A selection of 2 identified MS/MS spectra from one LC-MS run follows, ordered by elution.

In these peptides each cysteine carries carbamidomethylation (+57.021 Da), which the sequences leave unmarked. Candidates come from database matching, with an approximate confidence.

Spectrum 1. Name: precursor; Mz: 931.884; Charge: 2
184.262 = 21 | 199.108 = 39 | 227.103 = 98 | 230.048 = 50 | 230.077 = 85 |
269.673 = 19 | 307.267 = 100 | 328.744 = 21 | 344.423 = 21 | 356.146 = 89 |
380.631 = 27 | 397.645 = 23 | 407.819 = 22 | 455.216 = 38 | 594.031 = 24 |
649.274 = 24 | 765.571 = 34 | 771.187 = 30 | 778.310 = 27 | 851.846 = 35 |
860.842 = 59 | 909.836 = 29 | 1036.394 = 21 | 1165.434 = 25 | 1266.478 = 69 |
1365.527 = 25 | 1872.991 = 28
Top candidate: AAPEEVTEEEEEEEDK
How sure: probable
Other possibilities: none
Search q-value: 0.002
Marked peaks:
184.262 = 21 [unknown] | 199.108 = 39 [unknown] | 227.103 = 98 [unknown] | 230.048 = 50 [unknown] | 230.077 = 85 [unknown] |
269.673 = 19 [unknown] | 307.267 = 100 [unknown] | 328.744 = 21 [unknown] | 344.423 = 21 [unknown] | 356.146 = 89 [int(PEE)] |
380.631 = 27 [unknown] | 397.645 = 23 [unknown] | 407.819 = 22 [unknown] | 455.216 = 38 [unknown] | 594.031 = 24 [unknown] |
649.274 = 24 [y(5)] | 765.571 = 34 [unknown] | 771.187 = 30 [unknown] | 778.310 = 27 [y(6)] | 851.846 = 35 [y(14)-H2O++] |
860.842 = 59 [y(14)++] | 909.836 = 29 [unknown] | 1036.394 = 21 [y(8)] | 1165.434 = 25 [y(9)] | 1266.478 = 69 [y(10)] |
1365.527 = 25 [y(11)] | 1872.991 = 28 [unknown]

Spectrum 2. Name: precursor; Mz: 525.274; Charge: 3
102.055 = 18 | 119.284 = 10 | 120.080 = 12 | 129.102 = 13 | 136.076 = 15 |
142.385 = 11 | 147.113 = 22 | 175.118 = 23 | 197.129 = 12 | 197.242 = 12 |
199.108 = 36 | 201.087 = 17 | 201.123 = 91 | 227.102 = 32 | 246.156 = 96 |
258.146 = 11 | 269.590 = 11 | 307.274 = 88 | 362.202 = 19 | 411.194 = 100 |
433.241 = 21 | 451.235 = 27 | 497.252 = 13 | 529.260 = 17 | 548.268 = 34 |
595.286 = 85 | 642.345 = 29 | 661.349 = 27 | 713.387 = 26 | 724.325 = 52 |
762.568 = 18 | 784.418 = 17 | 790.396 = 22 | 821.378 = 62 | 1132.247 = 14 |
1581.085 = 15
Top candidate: AKVDDLAAELDASQK
How sure: secure
Other possibilities: none
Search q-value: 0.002
Marked peaks:
102.055 = 18 [immonium E] | 119.284 = 10 [unknown] | 120.080 = 12 [unknown] | 129.102 = 13 [y(1)-H2O] | 136.076 = 15 [unknown] |
142.385 = 11 [unknown] | 147.113 = 22 [y(1)] | 175.118 = 23 [unknown] | 197.129 = 12 [unknown] | 197.242 = 12 [unknown] |
199.108 = 36 [b(4)-NH3++] | 201.087 = 17 [unknown] | 201.123 = 91 [unknown] | 227.102 = 32 [unknown] | 246.156 = 96 [unknown] |
258.146 = 11 [y(2)-NH3] | 269.590 = 11 [unknown] | 307.274 = 88 [unknown] | 362.202 = 19 [y(3)] | 411.194 = 100 [unknown] |
433.241 = 21 [y(4)] | 451.235 = 27 [unknown] | 497.252 = 13 [unknown] | 529.260 = 17 [b(5)] | 548.268 = 34 [y(5)] |
595.286 = 85 [unknown] | 642.345 = 29 [b(6)] | 661.349 = 27 [y(6)] | 713.387 = 26 [b(7)] | 724.325 = 52 [unknown] |
762.568 = 18 [unknown] | 784.418 = 17 [b(8)] | 790.396 = 22 [y(7)] | 821.378 = 62 [unknown] | 1132.247 = 14 [unknown] |
1581.085 = 15 [unknown]

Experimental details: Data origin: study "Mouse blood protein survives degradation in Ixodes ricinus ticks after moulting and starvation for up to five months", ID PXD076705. Organism: Ixodes ricinus. The study asks whether mouse blood proteins taken up by Ixodes ricinus larvae persist through moulting into nymphs and during later starvation, which is relevant to alpha-Gal sensitisation by ticks. Larvae were fed on mice and moulted into nymphs, and pooled nymphs were analysed at 0, 10 and 20 weeks of starvation. Unfed larvae served as the negative control. Recorded for this sample: material: whole tick protein extract (pooled ticks). Digestion was done with trypsin. Run on Q Exactive HF, fragmented with HCD.